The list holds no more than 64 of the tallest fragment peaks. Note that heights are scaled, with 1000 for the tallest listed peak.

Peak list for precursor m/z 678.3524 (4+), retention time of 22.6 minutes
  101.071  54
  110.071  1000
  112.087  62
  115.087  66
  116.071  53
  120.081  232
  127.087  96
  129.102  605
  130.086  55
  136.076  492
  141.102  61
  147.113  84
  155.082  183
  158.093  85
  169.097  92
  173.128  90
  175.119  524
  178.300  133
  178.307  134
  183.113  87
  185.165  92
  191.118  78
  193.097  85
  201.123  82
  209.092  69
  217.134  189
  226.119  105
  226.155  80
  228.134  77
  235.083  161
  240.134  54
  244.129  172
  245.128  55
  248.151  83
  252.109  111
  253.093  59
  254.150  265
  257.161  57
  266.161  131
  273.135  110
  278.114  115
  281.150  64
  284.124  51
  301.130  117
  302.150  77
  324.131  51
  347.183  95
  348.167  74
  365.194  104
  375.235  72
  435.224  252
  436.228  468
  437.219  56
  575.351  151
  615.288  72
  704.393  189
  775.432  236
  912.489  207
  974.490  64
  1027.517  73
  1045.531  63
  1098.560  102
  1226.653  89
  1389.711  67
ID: LNHKPFGYNIHYKADHAETVTVR 99%
Matched intensity: 58%
Bonds covered: 12 of 22
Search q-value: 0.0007
Neutral mass: 2709.380 Da
Order not fixed by the main ion series: L1-N2, K4-H11, T19-V20, T21-V22
Identified fragments:
110.071	imm H
112.087	imm R-NH3
120.081	imm F
136.076	imm Y
158.093	y1-NH3+
173.128	int. TV-CO
175.119	y1+
183.113	int. TV-H2O
201.123	int. TV
217.134	int. PF-CO
226.155	int. KP
228.134	b2+
245.128	int. PF
252.109	int. NH
253.093	int. DH
257.161	y2-NH3+
266.161	int. HK
273.135	int. HY-CO
278.114	int. YN
301.130	int. HY
302.150	int. PFG
324.131	int. ADH
347.183	b3-H2O+
348.167	b3-NH3+
365.194	b3+
375.235	y3+
575.351	y5+
704.393	y6+
775.432	y7+
912.489	y8+
1027.517	y9+
1098.560	y10+
1226.653	y11+
1389.711	y12+

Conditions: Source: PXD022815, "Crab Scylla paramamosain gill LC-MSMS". Derived from Scylla paramamosain. Protein digestion was performed with trypsin. The spectra come from Orbitrap Fusion Lumos, and fragmentation was by HCD.